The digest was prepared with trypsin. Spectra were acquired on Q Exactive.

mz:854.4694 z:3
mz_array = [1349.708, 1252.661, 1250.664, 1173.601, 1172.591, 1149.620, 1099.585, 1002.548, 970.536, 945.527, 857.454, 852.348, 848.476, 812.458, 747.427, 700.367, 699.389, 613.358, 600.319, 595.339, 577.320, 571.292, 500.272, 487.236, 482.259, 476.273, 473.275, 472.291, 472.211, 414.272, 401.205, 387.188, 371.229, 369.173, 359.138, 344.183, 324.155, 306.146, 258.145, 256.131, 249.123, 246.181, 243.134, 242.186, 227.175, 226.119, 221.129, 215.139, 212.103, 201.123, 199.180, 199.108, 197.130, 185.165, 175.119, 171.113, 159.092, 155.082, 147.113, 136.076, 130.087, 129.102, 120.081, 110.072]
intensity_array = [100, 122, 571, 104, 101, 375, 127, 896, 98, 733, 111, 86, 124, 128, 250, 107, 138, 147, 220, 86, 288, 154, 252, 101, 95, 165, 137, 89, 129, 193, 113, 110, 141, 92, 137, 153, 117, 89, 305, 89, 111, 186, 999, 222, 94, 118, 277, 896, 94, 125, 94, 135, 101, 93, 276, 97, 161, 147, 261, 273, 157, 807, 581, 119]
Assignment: IETGVLKPNM(ox)LVTFGPTGLTTEVK
P(correct): 99%
Modifications: oxidation on M10
Elemental formula: C115H193N27O36S
Error: +1.6 ppm
From protein: Elongation factor 1-alpha (L7YGV0)
Position in protein: 255-278
Fragment assignments:
ion	m/z
y1	147.113
y2	246.181
y4	476.273
y5	577.320
y7	747.427
y8	848.476
y9	945.527
y10	1002.548
y11	1149.620
y12	1250.664
b2	243.134
b3	344.183
b4	401.205
b5	500.272
b6	613.358
b7(2+)	371.229
b10	1099.585
y1-H2O	129.102
y1-NH3	130.087
b5-H2O	482.259
a2	215.139
int GP	155.082
int GL	171.113
int PT	199.108
int VT	201.123
int PN	212.103
int TF-CO	221.129
int LK	242.186
int TF	249.123
int GPT	256.131
int TGV	258.145
int TFG	306.146
int PNM(ox)	359.138
int ETGV	387.188
int KPNM(ox)	487.236
int PNM(ox)LV	571.292
immonium F	120.081